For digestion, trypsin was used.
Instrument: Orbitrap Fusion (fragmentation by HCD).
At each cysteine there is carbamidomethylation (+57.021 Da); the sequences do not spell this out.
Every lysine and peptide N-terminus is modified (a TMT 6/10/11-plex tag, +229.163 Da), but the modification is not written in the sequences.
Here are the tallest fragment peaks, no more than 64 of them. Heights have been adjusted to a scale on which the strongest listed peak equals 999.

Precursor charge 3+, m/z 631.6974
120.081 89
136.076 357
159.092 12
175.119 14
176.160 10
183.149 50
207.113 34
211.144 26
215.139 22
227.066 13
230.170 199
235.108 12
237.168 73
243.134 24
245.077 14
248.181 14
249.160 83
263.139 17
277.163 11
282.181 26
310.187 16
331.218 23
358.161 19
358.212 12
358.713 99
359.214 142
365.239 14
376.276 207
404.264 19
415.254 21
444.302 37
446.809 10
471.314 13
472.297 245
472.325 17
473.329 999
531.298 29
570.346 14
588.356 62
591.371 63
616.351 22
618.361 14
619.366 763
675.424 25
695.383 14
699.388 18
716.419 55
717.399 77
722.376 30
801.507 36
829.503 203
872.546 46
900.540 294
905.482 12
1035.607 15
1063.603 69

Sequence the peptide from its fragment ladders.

Precursor m/z 631.6974, charge 3+, neutral mass 1892.070 Da.

With water plus a proton (19.018) as the starting point, the y ladder from the C-terminus reads:
y1 376.276: +357.258 = K(+229.16)
y2 473.329: +97.053 = P
y3 588.356: +115.027 = D
y4 717.399: +129.043 = E
The whole peptide (MH+) lies 1175.68 above the last y ion, matching a gap that this step does not resolve

b series, N-terminal residue first, counted from a proton (1.007):
b1 359.214: +358.207 = E with the terminal +229.16
b2 472.297: +113.083 = L/I
b3 619.366: +147.069 = F
b4 716.419: +97.053 = P
b5 829.503: +113.084 = L/I
b6 900.540: +71.037 = A
b7 1063.603: +163.063 = Y

Between the cleavages of b 1063.603 and y 717.399, by the precursor mass: 113.08 = L/I

The matched peptide is ELFPLAYIEDPK, calculated mass 1892.070 Da. The mass differences alone cannot distinguish L from I.

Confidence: secure, 99%
Fragment matches:
y1	376.276
y2	473.329
y2^2	237.168
y3	588.356
y4	717.399
b1	359.214
b2	472.297
b3	619.366
b4	716.419
b5	829.503
b6	900.540
b7	1063.603
y3-H2O	570.346
y4-H2O	699.388
a1	331.218
a2	444.302
a3	591.371
a5	801.507
a6	872.546
a7	1035.607
PL-CO internal	183.149
AY-CO internal	207.113
PL internal	211.144
IE-CO internal	215.139
ED-H2O internal	227.066
AY internal	235.108
IE internal	243.134
ED internal	245.077
PLA internal	282.181
IED internal	358.161
LFP internal	358.212
Imm-F	120.081
Imm-Y	136.076
whole tag	230.170